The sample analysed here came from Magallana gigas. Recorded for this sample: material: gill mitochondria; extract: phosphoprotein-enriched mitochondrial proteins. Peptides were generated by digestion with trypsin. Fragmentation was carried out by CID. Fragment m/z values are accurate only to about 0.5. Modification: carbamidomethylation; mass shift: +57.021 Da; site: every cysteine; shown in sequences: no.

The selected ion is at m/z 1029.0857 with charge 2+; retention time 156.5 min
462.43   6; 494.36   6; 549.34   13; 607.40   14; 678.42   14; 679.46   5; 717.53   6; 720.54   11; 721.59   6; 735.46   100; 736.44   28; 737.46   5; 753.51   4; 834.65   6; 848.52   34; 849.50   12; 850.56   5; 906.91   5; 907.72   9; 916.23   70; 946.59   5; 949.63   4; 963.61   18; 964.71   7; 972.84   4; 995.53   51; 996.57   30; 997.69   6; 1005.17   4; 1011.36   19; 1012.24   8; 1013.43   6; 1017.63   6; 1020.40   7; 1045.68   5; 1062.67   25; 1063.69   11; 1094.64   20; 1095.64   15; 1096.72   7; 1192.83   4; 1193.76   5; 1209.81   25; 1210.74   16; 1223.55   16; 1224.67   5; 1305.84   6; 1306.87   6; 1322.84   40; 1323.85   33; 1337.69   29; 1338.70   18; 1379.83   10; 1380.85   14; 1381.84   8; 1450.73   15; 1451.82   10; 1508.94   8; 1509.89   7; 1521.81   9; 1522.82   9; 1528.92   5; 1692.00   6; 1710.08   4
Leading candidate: ILPVLALNEVFIGESLSSR, 0.99
Modifications: none | Molecular formula: C94H157N23O28 | Calculated mass: 2056.1568 Da | Error: +0.0 ppm | Explained intensity: 84% | Bond coverage: 12 of 18 | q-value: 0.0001 | From protein: NAD(+) kinase (CGI_10011101, K1QXJ1) | Location: 253-271 | Taxon: Magallana gigas | Order taken from the database: P3-L5, L16-R19
Annotated peaks: y4 (462.43) | y5 (549.34) | b6 (607.40) | y6 (678.42) | y6+i (679.46) | b7 (720.54) | b7+i (721.59) | y7 (735.46) | y7+i (736.44) | b8 (834.65) | y8 (848.52) | y8+i (849.50) | y17(2+) (916.23) | b9-17 (946.59) | b9 (963.61) | b9+i (964.71) | y9 (995.53) | y9+i (996.57) | b10-17 (1045.68) | b10 (1062.67) | b10+i (1063.69) | y10 (1094.64) | y10+i (1095.64) | b11-17 (1192.83) | b11 (1209.81) | b11+i (1210.74) | y11 (1223.55) | y11+i (1224.67) | b12-17 (1305.84) | b12-17+i (1306.87) | b12 (1322.84) | b12+i (1323.85) | y12 (1337.69) | y12+i (1338.70) | b13 (1379.83) | y13 (1450.73) | y13+i (1451.82) | b14 (1508.94) | b14+i (1509.89) | y14 (1521.81) | y14+i (1522.82) | b16-17 (1692.00)